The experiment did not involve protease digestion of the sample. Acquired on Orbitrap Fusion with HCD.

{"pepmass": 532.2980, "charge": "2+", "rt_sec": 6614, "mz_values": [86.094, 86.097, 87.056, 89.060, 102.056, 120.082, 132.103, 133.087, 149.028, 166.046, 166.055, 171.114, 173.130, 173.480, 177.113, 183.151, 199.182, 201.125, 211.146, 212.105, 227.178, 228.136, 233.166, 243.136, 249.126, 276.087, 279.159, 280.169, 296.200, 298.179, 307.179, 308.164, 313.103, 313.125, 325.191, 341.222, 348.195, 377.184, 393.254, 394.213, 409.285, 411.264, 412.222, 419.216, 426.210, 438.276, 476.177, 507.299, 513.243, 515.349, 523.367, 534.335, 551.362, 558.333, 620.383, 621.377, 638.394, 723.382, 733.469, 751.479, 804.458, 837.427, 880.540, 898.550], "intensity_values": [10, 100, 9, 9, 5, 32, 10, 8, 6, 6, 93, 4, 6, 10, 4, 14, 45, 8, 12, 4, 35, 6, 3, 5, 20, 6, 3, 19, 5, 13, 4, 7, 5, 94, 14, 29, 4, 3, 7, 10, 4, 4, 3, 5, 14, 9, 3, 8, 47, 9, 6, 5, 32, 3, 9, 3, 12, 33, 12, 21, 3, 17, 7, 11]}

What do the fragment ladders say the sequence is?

Precursor neutral mass is 1062.581 Da (m/z 532.2980, charge state 2+).

y-ion ladder, read starting at the C-terminus, from H2O plus a proton (19.018):
y1 166.055: +147.037 = M(+15.99)
y2 313.125: +147.070 = F
y3 426.210: +113.085 = L/I
y4 513.243: +87.033 = S
y6 723.382: +210.139 = a gap that fits L/I + P (order open)
y7 837.427: +114.045 = N
Beyond the last y ion, up to the whole peptide (MH+): 226.16 = tentatively L/I + L/I

Starting from a proton (1.007), the b series reads from the N-terminus:
b2 227.178: +226.171 = tentatively L/I + L/I
b3 341.222: +114.044 = N
b4 438.276: +97.054 = P
b5 551.362: +113.086 = L/I
b6 638.394: +87.032 = S
b7 751.479: +113.085 = L/I
b8 898.550: +147.071 = F
The whole peptide (MH+ - H2O) lies 147.03 above the last b ion, matching M(+15.99)

What the steps support is [226.171 Da]NPLSLFM[+15.9949]; they leave the rest open. Leu and Ile weigh the same, so both are written L.

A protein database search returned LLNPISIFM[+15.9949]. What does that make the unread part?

226.171 = LL (calculated 226.168)
Peptide mass: 1062.578 Da (calculated).

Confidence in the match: secure, 99%
Interpreted peaks:
86.097	immonium L/I
87.056	immonium N
102.056	y1-CH4SO
120.082	immonium F
166.055	y1
173.130	IS-CO internal
183.151	PI-CO internal
199.182	a2
201.125	IS internal
211.146	PI internal
212.105	NP internal
227.178	b2
228.136	LN internal
249.126	y2-CH4SO
280.169	PIS-H2O internal
298.179	PIS internal
313.125	y2
325.191	LNP internal
341.222	b3
348.195	SIF internal
411.264	PISI internal
412.222	NPIS internal
426.210	y3
438.276	b4
513.243	y4
523.367	a5
534.335	b5-NH3
551.362	b5
558.333	PISIF internal
620.383	b6-H2O
638.394	b6
723.382	y6
733.469	b7-H2O
751.479	b7
837.427	y7
880.540	b8-H2O
898.550	b8